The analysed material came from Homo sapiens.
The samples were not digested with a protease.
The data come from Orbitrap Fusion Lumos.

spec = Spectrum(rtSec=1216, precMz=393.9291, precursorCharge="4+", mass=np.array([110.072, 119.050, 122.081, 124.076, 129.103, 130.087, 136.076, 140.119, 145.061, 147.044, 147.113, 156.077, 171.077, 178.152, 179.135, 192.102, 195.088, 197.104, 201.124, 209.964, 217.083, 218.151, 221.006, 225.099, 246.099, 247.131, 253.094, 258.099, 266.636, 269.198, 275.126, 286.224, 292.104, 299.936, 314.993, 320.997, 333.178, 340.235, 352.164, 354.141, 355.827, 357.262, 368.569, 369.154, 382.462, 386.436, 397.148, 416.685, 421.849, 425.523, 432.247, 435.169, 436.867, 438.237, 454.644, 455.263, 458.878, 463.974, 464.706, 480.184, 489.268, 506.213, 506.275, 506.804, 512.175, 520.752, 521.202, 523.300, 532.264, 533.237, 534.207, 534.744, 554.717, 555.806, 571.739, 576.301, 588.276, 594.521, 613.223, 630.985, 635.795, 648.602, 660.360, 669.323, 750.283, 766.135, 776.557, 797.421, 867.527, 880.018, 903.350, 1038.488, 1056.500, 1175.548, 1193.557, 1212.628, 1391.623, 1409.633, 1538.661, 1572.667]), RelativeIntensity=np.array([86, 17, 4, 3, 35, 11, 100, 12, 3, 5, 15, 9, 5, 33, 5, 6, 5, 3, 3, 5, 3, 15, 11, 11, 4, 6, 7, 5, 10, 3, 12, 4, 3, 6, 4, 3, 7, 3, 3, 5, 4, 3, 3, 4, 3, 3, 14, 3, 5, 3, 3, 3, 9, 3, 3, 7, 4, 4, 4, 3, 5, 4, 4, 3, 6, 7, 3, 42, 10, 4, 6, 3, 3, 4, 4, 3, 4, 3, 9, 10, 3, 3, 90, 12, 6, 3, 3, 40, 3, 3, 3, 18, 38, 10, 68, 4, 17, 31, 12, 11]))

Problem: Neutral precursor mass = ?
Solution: Evaluating 4 × (m/z − 1.00728) gives 1571.687 Da.

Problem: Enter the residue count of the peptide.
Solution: Residues: 13.

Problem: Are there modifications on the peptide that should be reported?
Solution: Negative.

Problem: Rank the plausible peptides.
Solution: YTDHGSDHHYRGK
Estimated probability: 99%
Alternatives: none

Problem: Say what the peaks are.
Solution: 136.076 = immonium Y; 660.360 = y5; 110.072 = immonium H; 1193.557 = y10; 523.300 = y4; 797.421 = y6; 1056.500 = y9; 129.103 = y1-H2O; 1409.633 = y12; 1038.488 = y9-H2O; 1391.623 = y12-H2O; 147.113 = y1; 397.148 = int DHGS; 275.126 = int HH; 130.087 = y1-NH3; 225.099 = int DH-CO; 1175.548 = y10-H2O; 436.867 = y11+++; 253.094 = int DH; 247.131 = int HH-CO; 354.141 = int TDH; 195.088 = int HG; 506.275 = y4-NH3; 588.276 = y10-H2O++; 145.061 = int GS; 217.083 = int TD

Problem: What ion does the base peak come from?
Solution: Assignment for m/z 136.076: immonium Y, i.e. the immonium ion of tyrosine.

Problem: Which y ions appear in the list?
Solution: y1, y4, y5, y6, y9, y10, y11 and y12.

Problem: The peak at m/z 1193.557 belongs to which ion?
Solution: The ion observed at m/z 1193.557 is y10. It represents the last 10 residues (HGSDHHYRGK), charge 1+.